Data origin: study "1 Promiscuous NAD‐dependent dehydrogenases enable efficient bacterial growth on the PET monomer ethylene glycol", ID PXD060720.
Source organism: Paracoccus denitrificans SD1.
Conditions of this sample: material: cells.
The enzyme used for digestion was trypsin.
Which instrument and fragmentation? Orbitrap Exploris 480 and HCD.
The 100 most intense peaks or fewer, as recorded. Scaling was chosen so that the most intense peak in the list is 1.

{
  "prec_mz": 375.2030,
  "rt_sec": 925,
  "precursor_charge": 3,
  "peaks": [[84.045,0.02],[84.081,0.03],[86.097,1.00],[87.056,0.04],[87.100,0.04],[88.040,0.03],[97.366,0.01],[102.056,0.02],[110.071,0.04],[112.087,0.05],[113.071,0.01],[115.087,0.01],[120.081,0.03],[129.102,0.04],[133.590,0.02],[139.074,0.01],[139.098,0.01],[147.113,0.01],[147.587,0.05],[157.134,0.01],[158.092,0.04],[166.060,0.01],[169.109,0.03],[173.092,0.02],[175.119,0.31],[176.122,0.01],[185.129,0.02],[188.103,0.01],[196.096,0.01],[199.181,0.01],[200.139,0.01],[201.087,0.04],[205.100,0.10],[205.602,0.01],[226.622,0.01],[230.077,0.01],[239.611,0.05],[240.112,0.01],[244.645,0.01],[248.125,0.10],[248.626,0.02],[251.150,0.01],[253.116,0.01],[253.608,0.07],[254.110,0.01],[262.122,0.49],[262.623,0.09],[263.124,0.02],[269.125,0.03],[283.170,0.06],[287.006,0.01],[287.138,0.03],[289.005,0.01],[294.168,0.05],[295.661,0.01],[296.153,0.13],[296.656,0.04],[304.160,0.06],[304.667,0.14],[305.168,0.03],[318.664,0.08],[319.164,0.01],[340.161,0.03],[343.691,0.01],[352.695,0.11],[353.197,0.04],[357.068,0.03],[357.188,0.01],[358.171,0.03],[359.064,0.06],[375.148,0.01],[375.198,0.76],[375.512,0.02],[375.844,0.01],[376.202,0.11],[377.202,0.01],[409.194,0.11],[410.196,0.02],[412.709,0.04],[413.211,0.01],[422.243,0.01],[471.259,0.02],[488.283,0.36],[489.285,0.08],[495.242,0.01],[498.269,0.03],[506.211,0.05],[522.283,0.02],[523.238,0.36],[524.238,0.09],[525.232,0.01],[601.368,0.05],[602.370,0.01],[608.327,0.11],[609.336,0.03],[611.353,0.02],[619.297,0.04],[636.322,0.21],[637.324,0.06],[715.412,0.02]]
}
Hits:
* RHDNLIAER	99%
PTMs: none | Share of listed intensity explained: 66% | Bond coverage: 7 of 8 | Protein match: 3,4-dihydroxy-2-butanone 4-phosphate synthase (ribB, A1B2B1) | Residues: 215-223 | Organism: Paracoccus denitrificans | Order taken from the database: R1-H2
What each peak is: 84.045 -> imm. E-H2O | 86.097 -> imm. L/I | 87.056 -> imm. N | 87.100 -> imm. L/I isotope | 88.040 -> imm. D | 102.056 -> imm. E | 110.071 -> imm. H | 112.087 -> imm. R-NH3 | 139.074 -> b2-NH3++ | 147.587 -> b2++ | 157.134 -> int. IA-CO | 158.092 -> y1-NH3 | 173.092 -> int. AE-CO | 175.119 -> y1 | 176.122 -> y1 isotope | 185.129 -> int. IA | 188.103 -> y3++ | 196.096 -> b3-H2O++ | 201.087 -> int. AE | 205.100 -> b3++ | 205.602 -> b3++ isotope | 230.077 -> int. DN | 244.645 -> y4++ | 253.116 -> b4-H2O++ | 253.608 -> b4-NH3++ | 254.110 -> b4-NH3++ isotope | 262.122 -> b4++ | 262.623 -> b4++ isotope | 263.124 -> b4++ 2nd isotope | 287.138 -> y2-NH3 | 294.168 -> b2 | 304.160 -> y2 | 318.664 -> b5++ | 319.164 -> b5++ isotope | 357.188 -> y3-H2O | 358.171 -> y3-NH3 | 409.194 -> b3 | 410.196 -> b3 isotope | 471.259 -> y4-NH3 | 488.283 -> y4 | 489.285 -> y4 isotope | 495.242 -> a4 | 506.211 -> b4-NH3 | 523.238 -> b4 | 524.238 -> b4 isotope | 601.368 -> y5 | 602.370 -> y5 isotope | 608.327 -> a5 | 619.297 -> b5-NH3 | 636.322 -> b5 | 637.324 -> b5 isotope | 715.412 -> y6